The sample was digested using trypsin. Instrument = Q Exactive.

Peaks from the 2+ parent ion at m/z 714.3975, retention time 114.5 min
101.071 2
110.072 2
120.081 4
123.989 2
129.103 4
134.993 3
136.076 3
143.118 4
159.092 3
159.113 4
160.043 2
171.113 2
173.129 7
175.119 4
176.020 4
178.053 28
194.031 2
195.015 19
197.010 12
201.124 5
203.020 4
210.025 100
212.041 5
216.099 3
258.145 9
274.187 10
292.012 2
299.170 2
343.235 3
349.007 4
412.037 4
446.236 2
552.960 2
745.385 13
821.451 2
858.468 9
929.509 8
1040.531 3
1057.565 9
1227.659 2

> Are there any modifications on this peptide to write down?
No modification to report.

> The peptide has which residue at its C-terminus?
Arginine, i.e. R.

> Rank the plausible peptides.
SLGIQAIGLEGDVR - 99%

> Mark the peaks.
101.07 is imm(Q), 173.13 is a2, 175.12 is y1, 201.12 is b2, 258.15 is b3, 274.19 is y2, 299.17 is int GIQ, 446.24 is y4, 745.39 is y7, 858.47 is y8, 929.51 is y9, 1040.53 is y10-NH3, 1057.57 is y10